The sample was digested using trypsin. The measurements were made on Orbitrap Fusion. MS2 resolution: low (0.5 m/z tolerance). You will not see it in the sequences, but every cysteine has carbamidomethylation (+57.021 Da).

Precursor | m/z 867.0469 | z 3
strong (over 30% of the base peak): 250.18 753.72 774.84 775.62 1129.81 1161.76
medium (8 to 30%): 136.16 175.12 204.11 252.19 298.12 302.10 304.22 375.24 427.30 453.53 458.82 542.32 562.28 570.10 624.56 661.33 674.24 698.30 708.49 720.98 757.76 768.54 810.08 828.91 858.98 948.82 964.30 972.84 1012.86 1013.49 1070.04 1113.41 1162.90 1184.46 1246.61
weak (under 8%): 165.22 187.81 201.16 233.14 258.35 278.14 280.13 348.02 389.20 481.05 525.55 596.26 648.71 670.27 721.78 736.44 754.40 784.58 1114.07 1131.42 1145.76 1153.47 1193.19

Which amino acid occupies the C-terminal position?
Residue: arginine (R).

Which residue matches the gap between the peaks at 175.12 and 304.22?
Observed difference: 129.10. Matching residue: glutamate (E). Residue mass: 129.04.

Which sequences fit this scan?
NYPSLELDKM[Oxidation]AHGYGEESEEER, 0.99

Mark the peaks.
175.12 -> y1+ | 304.22 -> y2+ | 562.28 -> y4+ | 964.30 -> y8+ | 1184.46 -> y10+ | 661.33 -> y11++ | 948.82 -> y16++ | 1012.86 -> y17++ | 1113.41 -> y19++ | 1161.76 -> y20++ | 774.84 -> y20+++ | 278.14 -> b2+ | 375.24 -> b3+ | 708.49 -> b12++ | 250.18 -> a2+ | 136.16 -> imm Y

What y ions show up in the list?
y1, y2, y4, y8, y10, y11, y16, y17, y19 and y20.

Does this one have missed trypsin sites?
Cleavage was missed after K9, for a total of 1.